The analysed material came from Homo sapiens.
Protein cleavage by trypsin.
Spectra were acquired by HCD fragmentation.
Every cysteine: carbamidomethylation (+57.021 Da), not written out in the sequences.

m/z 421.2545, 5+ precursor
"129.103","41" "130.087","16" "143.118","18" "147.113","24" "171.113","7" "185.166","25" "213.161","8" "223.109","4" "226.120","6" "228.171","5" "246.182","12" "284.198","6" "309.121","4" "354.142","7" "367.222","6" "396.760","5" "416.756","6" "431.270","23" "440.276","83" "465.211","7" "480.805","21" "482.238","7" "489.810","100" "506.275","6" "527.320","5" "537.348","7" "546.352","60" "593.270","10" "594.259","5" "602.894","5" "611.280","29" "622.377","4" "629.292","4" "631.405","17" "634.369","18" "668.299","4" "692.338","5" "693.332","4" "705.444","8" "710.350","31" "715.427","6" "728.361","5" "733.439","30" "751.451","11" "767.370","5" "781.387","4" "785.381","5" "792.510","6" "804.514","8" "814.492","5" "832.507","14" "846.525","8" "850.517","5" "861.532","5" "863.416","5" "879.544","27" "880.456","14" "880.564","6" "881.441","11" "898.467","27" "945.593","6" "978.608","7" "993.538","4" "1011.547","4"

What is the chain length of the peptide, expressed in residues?
Length: 19 residues.

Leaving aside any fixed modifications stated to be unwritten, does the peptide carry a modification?
No, nothing to report.

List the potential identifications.
1. EGANKEVLGILVSYRVKVK - 0.99

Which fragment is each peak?
129.103 -> y1-H2O, 130.087 -> y1-NH3, 143.118 -> int LG-CO, 147.113 -> y1, 171.113 -> int LG, 185.166 -> int VL-CO, 213.161 -> int VL, 228.171 -> y2-H2O, 246.182 -> y2, 284.198 -> int LGI, 354.142 -> b4-H2O, 396.760 -> y6²⁺, 431.270 -> y7-H2O²⁺, 440.276 -> y7²⁺, 480.805 -> y8-H2O²⁺, 482.238 -> b5-H2O, 489.810 -> y8²⁺, 506.275 -> b10²⁺, 537.348 -> y9-H2O²⁺, 546.352 -> y9²⁺, 602.894 -> y10²⁺, 611.280 -> b6-H2O, 629.292 -> b6, 631.405 -> y11²⁺, 710.350 -> b7-H2O, 728.361 -> b7, 792.510 -> y6, 861.532 -> y7-H2O, 879.544 -> y7, 880.456 -> b9-H2O, 881.441 -> b9-NH3, 898.467 -> b9, 978.608 -> y8, 993.538 -> b10-H2O, 1011.547 -> b10

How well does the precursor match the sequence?
A theoretical m/z of 421.2525 puts the error at +4.8 ppm.